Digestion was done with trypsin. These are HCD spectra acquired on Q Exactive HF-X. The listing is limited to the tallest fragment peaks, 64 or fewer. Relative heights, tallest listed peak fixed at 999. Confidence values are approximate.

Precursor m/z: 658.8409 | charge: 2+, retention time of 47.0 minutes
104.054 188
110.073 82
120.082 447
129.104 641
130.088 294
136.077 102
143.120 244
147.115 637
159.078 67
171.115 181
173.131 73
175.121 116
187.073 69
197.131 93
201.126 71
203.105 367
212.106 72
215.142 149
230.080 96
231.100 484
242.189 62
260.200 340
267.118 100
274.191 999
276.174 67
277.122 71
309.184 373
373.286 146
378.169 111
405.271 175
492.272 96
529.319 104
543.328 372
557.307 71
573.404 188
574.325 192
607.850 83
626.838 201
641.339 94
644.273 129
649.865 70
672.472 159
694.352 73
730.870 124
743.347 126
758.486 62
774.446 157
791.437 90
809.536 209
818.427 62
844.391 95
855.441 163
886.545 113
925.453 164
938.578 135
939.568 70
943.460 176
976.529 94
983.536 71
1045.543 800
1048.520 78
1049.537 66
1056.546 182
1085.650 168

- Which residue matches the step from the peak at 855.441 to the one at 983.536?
  Gap: 128.095 | Match: lysine (K) | Residue mass: 128.095

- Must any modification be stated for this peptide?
  Yes. Modification list: oxidation on M9.

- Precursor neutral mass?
  It is 1315.667 Da, since (m/z − 1.00728) × 2 gives that value.

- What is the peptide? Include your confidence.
  #1 DAFKDVYAM[+15.9949]LK [99%]

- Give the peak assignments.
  [(129.104, "y1-H2O"), (147.115, "y1"), (120.082, "imm. F"), (260.200, "y2"), (130.088, "y1-NH3"), (626.838, "precursor-CH4SO^2"), (104.054, "imm. M"), (855.441, "y7"), (136.077, "imm. Y"), (492.272, "y8^2"), (641.339, "y5"), (791.437, "y7-CH4SO"), (983.536, "y8"), (187.073, "b2"), (159.078, "a2"), (242.189, "y2-H2O")]
Probable second peptide in the scan: TEFEHVTVLLK, charge 2, m/z 658.37; its peaks: b2 231.100, y3 373.286, b3 378.169, y5 573.404, b5 644.273, y6 672.472, b6 743.347, y7 809.536, b7 844.391, y8 938.578, b8 943.460, b9 1056.546, y9 1085.650